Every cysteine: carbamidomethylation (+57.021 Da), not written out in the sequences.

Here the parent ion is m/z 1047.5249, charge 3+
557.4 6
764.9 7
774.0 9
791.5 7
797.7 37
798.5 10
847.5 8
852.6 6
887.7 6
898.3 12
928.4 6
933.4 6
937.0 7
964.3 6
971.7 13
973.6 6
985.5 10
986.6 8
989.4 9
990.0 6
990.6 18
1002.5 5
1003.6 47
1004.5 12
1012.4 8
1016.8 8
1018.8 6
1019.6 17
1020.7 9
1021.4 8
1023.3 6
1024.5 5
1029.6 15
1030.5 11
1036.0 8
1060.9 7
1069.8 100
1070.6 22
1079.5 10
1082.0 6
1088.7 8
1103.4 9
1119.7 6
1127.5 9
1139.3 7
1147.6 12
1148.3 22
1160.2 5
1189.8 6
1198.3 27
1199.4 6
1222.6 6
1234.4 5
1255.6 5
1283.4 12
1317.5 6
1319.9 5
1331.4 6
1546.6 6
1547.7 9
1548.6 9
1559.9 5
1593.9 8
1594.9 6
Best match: AVYELGLTGVPVFNVNNNCSSGSSALMLAR (confidence 90%)
PTMs: only the fixed ones
Elemental formula: C135H218N38O44S2
Theoretical neutral mass: 3139.5431 Da
Share of listed intensity explained: 38%
Cleavages seen: 8 of 29
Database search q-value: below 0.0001
Precursor neutral mass: 3139.553 Da
Residues whose order the peaks leave open: A1-L5, G6-L7, G9-V10, P11-V12, N14-V15, N16-C19, S20-R30
Fragment matches:
557.4 6 n/a
764.9 7 n/a
774.0 9 n/a
791.5 7 y15++
797.7 37 n/a
798.5 10 n/a
847.5 8 b8
852.6 6 n/a
887.7 6 n/a
898.3 12 y17++
928.4 6 n/a
933.4 6 n/a
937.0 7 n/a
964.3 6 n/a
971.7 13 y18++
973.6 6 n/a
985.5 10 b10-H2O
986.6 8 b10-H2O isotope
989.4 9 n/a
990.0 6 n/a
990.6 18 n/a
1002.5 5 n/a
1003.6 47 b10
1004.5 12 b10 isotope
1012.4 8 n/a
1016.8 8 n/a
1018.8 6 n/a
1019.6 17 n/a
1020.7 9 n/a
1021.4 8 n/a
1023.3 6 n/a
1024.5 5 n/a
1029.6 15 n/a
1030.5 11 n/a
1036.0 8 n/a
1060.9 7 n/a
1069.8 100 y20++
1070.6 22 n/a
1079.5 10 y11
1082.0 6 n/a
1088.7 8 n/a
1103.4 9 n/a
1119.7 6 n/a
1127.5 9 n/a
1139.3 7 n/a
1147.6 12 n/a
1148.3 22 n/a
1160.2 5 n/a
1189.8 6 n/a
1198.3 27 y23++
1199.4 6 n/a
1222.6 6 y12-NH3
1234.4 5 n/a
1255.6 5 n/a
1283.4 12 y25++
1317.5 6 n/a
1319.9 5 n/a
1331.4 6 n/a
1546.6 6 n/a
1547.7 9 n/a
1548.6 9 n/a
1559.9 5 b15
1593.9 8 n/a
1594.9 6 n/a

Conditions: The sample under study is from Magallana gigas. Recorded for this sample: material: gill mitochondria; extract: phosphoprotein-enriched mitochondrial proteins. The sample was digested using trypsin. Low-resolution MS/MS; allow 0.5 m/z on fragment masses.